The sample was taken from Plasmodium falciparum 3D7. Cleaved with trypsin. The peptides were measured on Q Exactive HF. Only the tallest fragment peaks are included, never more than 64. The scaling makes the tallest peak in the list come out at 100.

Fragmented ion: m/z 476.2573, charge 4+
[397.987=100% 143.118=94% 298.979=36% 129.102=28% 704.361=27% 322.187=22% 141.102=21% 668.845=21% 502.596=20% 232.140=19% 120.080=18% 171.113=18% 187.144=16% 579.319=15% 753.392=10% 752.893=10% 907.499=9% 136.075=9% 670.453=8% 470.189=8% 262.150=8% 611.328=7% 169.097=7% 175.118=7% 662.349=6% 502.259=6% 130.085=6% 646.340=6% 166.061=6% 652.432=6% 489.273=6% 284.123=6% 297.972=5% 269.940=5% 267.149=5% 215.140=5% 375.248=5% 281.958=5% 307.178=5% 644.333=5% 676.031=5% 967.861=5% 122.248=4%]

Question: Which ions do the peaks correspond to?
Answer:
- immonium F, 120.080
- internal PA-28, 141.102
- a_2, 143.118
- internal PA, 169.097
- b_2, 171.113
- y_1, 175.118
- internal TI-28, 187.144
- internal TI, 215.140
- b_4-18, 267.149
- internal PAD, 284.123
- y_2, 322.187
- internal PADAD, 470.189
- y_13^3+, 502.259
- y_4, 579.319
- y_10^2+, 611.328
- b_14^2+, 662.349
- y_11^2+, 668.845
- y_12^2+, 704.361
- y_13^2+, 752.893
- y_13^2+ isotope, 753.392
- y_7, 907.499

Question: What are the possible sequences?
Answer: {"GIGGIPADADKNTIKEFR": 0.99}